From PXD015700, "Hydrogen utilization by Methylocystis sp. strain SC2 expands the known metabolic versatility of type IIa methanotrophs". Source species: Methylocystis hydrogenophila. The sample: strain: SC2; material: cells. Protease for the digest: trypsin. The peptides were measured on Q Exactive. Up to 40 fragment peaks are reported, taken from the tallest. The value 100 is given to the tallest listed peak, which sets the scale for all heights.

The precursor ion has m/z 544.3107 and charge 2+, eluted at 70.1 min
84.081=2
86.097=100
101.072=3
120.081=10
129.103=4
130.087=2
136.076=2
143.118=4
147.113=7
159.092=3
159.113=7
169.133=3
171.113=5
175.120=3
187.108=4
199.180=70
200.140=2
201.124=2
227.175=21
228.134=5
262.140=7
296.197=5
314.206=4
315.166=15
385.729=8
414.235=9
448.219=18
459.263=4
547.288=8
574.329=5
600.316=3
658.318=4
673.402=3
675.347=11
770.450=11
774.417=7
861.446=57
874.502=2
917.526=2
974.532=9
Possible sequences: {"LLSVQVWDK": "99%"}
Modified residues: none; Calculated monoisotopic mass: 1086.6073 Da; Backbone bonds with an ion: 8 of 8; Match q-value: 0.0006; Protein match: Ribosome-recycling factor (frr, A0A3G8M1L0); Measured neutral mass: 1086.607 Da; Order taken from the database: none
Peak labels: 84.081 -> immonium K-NH3 | 86.097 -> immonium L/I | 101.072 -> immonium Q | 129.103 -> y1-H2O | 130.087 -> y1-NH3 | 147.113 -> y1 | 159.092 -> immonium W | 159.113 -> internal-SV-CO | 187.108 -> internal-SV | 199.180 -> a2 | 200.140 -> internal-VQ-CO | 201.124 -> internal-LS | 227.175 -> b2 | 228.134 -> internal-VQ | 262.140 -> y2 | 296.197 -> b3-H2O | 314.206 -> b3 | 315.166 -> internal-SVQ | 414.235 -> internal-SVQV | 448.219 -> y3 | 547.288 -> y4 | 658.318 -> y5-NH3 | 675.347 -> y5 | 774.417 -> y6 | 861.446 -> y7 | 974.532 -> y8
Probably co-isolated: AVFPVAGLGTR, charge 2, m/z 544.32; its peaks: 171.113 -> b2 | 175.120 -> y1 | 574.329 -> y6 | 673.402 -> y7 | 770.450 -> y8 | 917.526 -> y9